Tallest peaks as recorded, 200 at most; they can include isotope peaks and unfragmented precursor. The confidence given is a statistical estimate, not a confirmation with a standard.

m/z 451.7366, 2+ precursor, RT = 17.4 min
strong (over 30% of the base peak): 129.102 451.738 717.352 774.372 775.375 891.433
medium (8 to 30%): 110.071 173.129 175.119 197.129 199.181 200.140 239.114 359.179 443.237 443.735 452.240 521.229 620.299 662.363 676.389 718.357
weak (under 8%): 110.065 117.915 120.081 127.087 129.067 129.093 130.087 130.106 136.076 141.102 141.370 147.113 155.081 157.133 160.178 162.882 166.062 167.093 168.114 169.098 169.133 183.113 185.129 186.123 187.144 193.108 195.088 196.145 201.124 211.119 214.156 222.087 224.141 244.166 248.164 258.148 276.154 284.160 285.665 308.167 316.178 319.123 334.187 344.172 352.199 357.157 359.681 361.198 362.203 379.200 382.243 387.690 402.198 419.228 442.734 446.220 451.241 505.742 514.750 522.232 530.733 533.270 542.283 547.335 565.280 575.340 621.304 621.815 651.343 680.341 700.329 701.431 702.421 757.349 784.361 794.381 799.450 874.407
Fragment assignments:
mz,ion
127.09,internal GP-CO
155.08,internal GP
168.11,b_2-H2O
169.10,b_2-NH3
169.13,internal PV-CO
175.12,y_1
183.11,b_4-NH3++
186.12,b_2
197.13,internal PV
344.17,y_2-NH3
357.16,internal PVC[+57.0215]
359.18,y_5++
359.68,y_5++ iso1
361.20,y_2
362.20,y_2 iso1
382.24,b_4
387.69,y_6++
442.73,precursor-H2O++
451.74,precursor++
452.24,precursor++ iso1
521.23,y_3
522.23,y_3 iso1
620.30,y_4
621.30,y_4 iso1
700.33,y_5-NH3
717.35,y_5
718.36,y_5 iso1
757.35,y_6-NH3
774.37,y_6
775.38,y_6 iso1
Best match: KGPVC[+57.0215]WR
Estimated confidence: 0.99
Calculated mass: 901.4592 Da | Precursor error: -0.7 ppm | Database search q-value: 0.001 | Protein match: Histone-lysine N-methyltransferase EZH2 (EZH2, Q15910) | Organism: Homo sapiens | Measured neutral mass: 901.459 Da | Peptide ends: one end was not made by the enzyme

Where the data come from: Sample source (organism): Homo sapiens. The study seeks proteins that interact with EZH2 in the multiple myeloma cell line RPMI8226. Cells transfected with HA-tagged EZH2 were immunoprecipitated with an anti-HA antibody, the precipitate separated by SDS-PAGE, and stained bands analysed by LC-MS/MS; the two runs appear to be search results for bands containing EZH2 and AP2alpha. Proteolysis: trypsin. Acquisition: HCD on LTQ Orbitrap.